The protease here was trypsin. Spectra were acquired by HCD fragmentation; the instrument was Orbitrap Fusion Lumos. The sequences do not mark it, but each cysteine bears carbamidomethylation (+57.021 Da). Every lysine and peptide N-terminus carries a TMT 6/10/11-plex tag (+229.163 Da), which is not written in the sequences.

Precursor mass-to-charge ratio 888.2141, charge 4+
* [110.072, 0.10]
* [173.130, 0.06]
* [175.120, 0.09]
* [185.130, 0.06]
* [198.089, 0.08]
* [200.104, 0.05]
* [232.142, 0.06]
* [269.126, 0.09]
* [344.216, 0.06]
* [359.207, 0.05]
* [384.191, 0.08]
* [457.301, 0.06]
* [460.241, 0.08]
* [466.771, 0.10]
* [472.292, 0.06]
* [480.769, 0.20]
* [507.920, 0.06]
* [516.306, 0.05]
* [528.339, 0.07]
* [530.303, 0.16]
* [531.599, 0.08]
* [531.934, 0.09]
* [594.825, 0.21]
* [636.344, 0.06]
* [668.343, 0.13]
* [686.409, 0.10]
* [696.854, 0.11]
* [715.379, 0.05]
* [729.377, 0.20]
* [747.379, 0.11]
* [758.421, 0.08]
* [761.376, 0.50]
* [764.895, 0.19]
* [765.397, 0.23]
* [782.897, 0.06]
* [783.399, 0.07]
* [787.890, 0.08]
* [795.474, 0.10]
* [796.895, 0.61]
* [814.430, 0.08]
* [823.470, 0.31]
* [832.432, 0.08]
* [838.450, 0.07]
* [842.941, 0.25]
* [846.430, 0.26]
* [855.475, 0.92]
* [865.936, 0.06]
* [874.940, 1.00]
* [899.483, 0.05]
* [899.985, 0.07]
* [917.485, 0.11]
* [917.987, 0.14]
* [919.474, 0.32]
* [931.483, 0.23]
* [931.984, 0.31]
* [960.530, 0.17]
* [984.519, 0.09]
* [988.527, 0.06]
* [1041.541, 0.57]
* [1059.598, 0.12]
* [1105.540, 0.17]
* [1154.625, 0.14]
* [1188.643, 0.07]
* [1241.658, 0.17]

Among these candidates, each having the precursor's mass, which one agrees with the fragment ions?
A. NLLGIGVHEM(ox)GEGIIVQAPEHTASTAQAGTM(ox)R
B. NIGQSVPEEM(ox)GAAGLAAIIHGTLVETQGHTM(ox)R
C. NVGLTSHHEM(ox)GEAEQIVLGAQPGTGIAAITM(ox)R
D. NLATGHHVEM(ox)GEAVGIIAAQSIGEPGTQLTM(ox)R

D, peptide NLATGHHVEM(ox)GEAVGIIAAQSIGEPGTQLTM(ox)R.

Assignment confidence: confident, 99%
Ions assigned: {"y1 +R": 175.120, "y6": 765.397, "y8 +PG": 919.474, "y8++": 460.241, "y10 +GE": 1105.540, "b1 +N": 344.216, "b2 +L": 457.301, "b3 +A": 528.339, "b5 +TG": 686.409, "b6 +H": 823.470, "b7 +H": 960.530, "b7++": 480.769, "b8 +V": 1059.598, "b8++": 530.303, "b9 +E": 1188.643, "b9++": 594.825, "b10++ +M(ox)": 668.343, "b11++ +G": 696.854, "b12++ +E": 761.376, "b12+++": 507.920, "b13++ +A": 796.895, "b13+++": 531.599, "b14++ +V": 846.430, "b15++ +G": 874.940, "b16++ +I": 931.483, "y3-CH4SO": 359.207, "y4-CH4SO": 472.292, "y7-CH4SO": 758.421, "y8-CH4SO": 855.475, "y9-CH4SO": 984.519, "y10-CH4SO": 1041.541, "y11-CH4SO": 1154.625, "y12-CH4SO": 1241.658, "b13-H2O++": 787.890, "b15-H2O++": 865.936, "a6": 795.474, "int LA": 185.130, "int AQ": 200.104, "int PGTQ": 384.191, "imm. H": 110.072, "b13+++ iso1": 531.934, "b16++ iso1": 931.984}